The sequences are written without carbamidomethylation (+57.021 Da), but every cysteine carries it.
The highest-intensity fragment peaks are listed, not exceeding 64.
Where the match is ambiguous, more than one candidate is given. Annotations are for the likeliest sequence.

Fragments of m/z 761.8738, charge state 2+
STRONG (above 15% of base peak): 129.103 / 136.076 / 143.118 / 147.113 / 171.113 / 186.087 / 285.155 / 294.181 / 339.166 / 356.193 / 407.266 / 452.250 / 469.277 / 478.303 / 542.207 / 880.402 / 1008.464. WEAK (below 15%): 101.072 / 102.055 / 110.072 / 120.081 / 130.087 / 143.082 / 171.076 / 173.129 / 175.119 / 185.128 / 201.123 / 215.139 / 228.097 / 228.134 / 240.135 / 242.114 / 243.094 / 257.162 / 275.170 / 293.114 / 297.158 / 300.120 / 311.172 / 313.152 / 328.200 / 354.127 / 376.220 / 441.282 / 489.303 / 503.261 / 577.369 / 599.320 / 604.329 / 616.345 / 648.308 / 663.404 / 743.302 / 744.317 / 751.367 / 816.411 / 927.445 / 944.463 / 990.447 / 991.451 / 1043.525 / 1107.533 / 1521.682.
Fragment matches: 147.113 = y1+, 275.170 = y3+, 376.220 = y4+, 489.303 = y5+, 604.329 = y6+, 751.367 = y7+, 880.402 = y8+, 1008.464 = y9+, 1107.533 = y10+, 648.308 = y12++, 171.113 = b2+, 228.134 = b3+, 129.103 = y1-H2O+, 130.087 = y1-NH3+, 201.123 = y2-NH3+, 257.162 = y3-H2O+, 816.411 = y8-CH4SO+, 944.463 = y9-CH4SO+, 990.447 = y9-H2O+, 991.451 = y9-NH3+, 297.158 = b4-H2O+, 143.118 = a2+, 101.072 = imm(Q), 102.055 = imm(E)
Potential peptides:
  GLGSTVQEM[+15.9949]DLTGAK (confidence 99%)
Modifications: oxidation on M9; Theoretical neutral mass: 1521.7345 Da; Precursor mass error: -0.9 ppm; Intensity explained: 31%; Bond coverage: 11 of 14; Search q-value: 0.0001; Protein match: Isochorismatase domain-containing protein 1 (isoc1, Q08C33); Protein's organism: Danio rerio; Neutral mass: 1521.733 Da

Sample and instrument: The sample was taken from Danio rerio. Cleaved with trypsin. Instrument: Q Exactive. Fragment peaks have been charge-reduced to 1+ wherever their charge could be determined.